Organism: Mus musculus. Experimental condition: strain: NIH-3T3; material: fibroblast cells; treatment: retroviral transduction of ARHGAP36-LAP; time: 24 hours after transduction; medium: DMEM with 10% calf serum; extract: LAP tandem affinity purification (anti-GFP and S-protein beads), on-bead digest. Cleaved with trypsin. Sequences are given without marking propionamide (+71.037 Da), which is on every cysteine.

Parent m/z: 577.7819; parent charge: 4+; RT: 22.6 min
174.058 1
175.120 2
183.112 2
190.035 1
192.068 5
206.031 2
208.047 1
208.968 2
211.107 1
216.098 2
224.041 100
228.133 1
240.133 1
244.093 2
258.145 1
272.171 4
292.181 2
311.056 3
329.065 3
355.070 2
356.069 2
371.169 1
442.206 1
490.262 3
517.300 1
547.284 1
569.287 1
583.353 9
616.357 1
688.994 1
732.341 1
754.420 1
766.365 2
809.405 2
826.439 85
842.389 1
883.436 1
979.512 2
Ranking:
- LNQQKTEEEDNPEHVEIQK: 0.90
Calculated monoisotopic mass: 2307.0979 Da
Error: +0.3 ppm
Intensity explained: 5%
Bonds covered: 6 of 18
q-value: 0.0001
Labelled peaks: {"517.300": "y4", "616.357": "y5", "979.512": "y8", "490.262": "y8++", "547.284": "y9++", "732.341": "y18+++", "228.133": "b2", "258.145": "y2-NH3", "211.107": "b2-NH3"}